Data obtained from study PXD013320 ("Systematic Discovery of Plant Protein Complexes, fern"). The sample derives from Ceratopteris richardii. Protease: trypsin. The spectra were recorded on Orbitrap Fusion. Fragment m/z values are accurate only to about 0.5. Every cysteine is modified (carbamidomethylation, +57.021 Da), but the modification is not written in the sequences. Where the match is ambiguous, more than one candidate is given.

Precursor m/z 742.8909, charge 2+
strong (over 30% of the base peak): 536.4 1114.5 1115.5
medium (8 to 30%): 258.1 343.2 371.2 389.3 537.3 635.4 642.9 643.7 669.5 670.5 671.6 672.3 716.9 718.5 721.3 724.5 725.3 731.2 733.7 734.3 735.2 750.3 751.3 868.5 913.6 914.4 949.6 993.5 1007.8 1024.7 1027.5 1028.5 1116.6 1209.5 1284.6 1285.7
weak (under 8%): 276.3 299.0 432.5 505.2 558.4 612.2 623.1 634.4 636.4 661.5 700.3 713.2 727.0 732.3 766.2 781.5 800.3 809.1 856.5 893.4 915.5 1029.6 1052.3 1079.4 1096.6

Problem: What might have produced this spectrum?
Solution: {"SIGISNYDVFLTR": 0.99}

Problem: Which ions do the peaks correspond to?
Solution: [(258.1, "b3"), (276.3, "y2"), (343.2, "a4"), (371.2, "b4"), (389.3, "y3"), (536.4, "y4"), (635.4, "y5"), (636.4, "y5 13C"), (642.9, "y11 2+"), (733.7, "prec-H2O 2+"), (750.3, "y6"), (913.6, "y7"), (949.6, "b9"), (1027.5, "y8"), (1079.4, "b10-NH3"), (1114.5, "y9"), (1209.5, "b11"), (1284.6, "y11")]

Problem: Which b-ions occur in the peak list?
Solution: b3, b4, b9 and b11.

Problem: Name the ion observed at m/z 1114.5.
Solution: m/z: 1114.5 | Ion: y9 | Description: the last 9 residues (SNYDVFLTR), charge 1+

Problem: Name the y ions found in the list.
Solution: y2, y3, y4, y5, y6, y7, y8, y9 and y11.

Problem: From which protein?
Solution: NADP-dependent oxidoreductase domain-containing protein (KP509_06G069100, A0A8T2UPT4), residues 159 to 171.